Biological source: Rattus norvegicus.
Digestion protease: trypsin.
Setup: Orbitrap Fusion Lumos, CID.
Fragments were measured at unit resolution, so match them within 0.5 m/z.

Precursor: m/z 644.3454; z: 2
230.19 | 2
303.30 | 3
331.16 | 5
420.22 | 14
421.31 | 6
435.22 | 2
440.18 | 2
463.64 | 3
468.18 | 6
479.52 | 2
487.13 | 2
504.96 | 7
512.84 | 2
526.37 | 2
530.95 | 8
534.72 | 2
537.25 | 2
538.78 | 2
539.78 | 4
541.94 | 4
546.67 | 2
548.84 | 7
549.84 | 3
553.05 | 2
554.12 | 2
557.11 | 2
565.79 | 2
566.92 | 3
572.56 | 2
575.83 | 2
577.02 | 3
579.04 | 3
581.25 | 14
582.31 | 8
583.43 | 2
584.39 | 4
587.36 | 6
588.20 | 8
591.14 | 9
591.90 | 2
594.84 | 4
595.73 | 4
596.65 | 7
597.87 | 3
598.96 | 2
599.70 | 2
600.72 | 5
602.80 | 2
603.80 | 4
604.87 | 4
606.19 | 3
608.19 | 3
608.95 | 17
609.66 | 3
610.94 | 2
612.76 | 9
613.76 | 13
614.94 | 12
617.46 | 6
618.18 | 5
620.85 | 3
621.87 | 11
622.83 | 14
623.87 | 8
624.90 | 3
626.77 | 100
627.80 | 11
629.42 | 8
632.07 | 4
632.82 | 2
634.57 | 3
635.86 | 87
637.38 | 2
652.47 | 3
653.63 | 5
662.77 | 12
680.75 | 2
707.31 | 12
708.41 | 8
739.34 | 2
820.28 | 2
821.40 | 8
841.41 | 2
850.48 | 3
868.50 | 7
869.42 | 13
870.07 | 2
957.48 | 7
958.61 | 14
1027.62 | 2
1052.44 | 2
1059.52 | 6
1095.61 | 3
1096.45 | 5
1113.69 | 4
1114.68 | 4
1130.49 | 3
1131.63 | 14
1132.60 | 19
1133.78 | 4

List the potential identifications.
1. (tmt)-THLASEGTSR	0.99

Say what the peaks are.
420.22: y_4 | 581.25: b_3 | 707.31: y_7 | 868.50: b_6 | 957.48: y_9 | 468.18: b_2 | 618.18: y_6-H2O | 331.16: b_1 | 652.47: b_4 | 850.48: b_6-H2O | 1095.61: b_9-H2O | 303.30: a_1 | 820.28: y_8 | 739.34: b_5

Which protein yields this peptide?
Alcohol dehydrogenase 6 (Adh6, Q5XI95), residues 121 to 130.

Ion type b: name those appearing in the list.
b1, b2, b3, b4, b5 and b6.

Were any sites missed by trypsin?
It has none.

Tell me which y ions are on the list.
y4, y7, y8 and y9.